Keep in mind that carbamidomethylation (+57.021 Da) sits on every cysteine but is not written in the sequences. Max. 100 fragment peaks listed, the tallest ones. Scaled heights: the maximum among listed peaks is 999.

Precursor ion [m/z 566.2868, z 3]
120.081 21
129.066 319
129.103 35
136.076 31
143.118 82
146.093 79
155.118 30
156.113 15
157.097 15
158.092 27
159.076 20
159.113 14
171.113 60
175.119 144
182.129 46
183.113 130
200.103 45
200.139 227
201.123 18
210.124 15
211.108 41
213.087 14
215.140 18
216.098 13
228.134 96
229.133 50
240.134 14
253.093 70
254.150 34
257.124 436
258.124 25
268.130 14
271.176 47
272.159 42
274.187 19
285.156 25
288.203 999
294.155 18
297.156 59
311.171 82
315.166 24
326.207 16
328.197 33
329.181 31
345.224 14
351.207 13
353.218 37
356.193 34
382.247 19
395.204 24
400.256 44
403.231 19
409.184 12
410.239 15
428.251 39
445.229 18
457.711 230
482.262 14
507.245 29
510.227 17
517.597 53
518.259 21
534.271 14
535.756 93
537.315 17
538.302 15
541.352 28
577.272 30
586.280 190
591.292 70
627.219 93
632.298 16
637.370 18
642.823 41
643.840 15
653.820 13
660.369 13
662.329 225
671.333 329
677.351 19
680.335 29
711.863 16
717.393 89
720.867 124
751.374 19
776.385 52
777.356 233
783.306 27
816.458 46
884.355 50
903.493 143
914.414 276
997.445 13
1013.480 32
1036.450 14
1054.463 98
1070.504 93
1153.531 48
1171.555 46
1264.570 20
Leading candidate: GAQVGLTGVHDAGMDLR
Certainty: 99%
Modified residues: none
Calculated monoisotopic mass: 1695.8363 Da
Mass error: +1.4 ppm
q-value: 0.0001
Taxon: Myxococcus xanthus
Observed mass: 1695.839 Da
Order taken from the database: G1-A2
Matched peaks: 175.119 -> y1 | 288.203 -> y2 | 403.231 -> y3 | 534.271 -> y4 | 591.292 -> y5 | 662.329 -> y6 | 777.356 -> y7 | 914.414 -> y8 | 457.711 -> y8^2 | 1013.480 -> y9 | 507.245 -> y9^2 | 1070.504 -> y10 | 535.756 -> y10^2 | 1171.555 -> y11 | 586.280 -> y11^2 | 642.823 -> y12^2 | 671.333 -> y13^2 | 720.867 -> y14^2 | 129.066 -> b2 | 257.124 -> b3 | 356.193 -> b4 | 158.092 -> y1-17 | 271.176 -> y2-17 | 1153.531 -> y11-18 | 577.272 -> y11-18^2 | 711.863 -> y14-18^2 | 776.385 -> y15-17^2 | 395.204 -> b5-18 | 328.197 -> a4 | 129.103 -> int. VG-28 | 143.118 -> int. GL-28 | 157.097 -> int. VG | 159.076 -> int. TG | 171.113 -> int. GL | 200.103 -> int. AQ | 200.139 -> int. QV-28 | 215.140 -> int. LT | 228.134 -> int. QV | 253.093 -> int. HD | 254.150 -> int. GLT-18 | 272.159 -> int. GLT | 285.156 -> int. QVG | 294.155 -> int. GVH | 329.181 -> int. GLTG | 409.184 -> int. GVHD

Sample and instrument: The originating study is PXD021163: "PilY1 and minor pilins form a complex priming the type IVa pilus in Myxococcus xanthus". The sample was prepared from Myxococcus xanthus DK 1622. Sample conditions: strain: DK1622 derivative. The peptides result from digestion with trypsin. The peptides were measured on Q Exactive.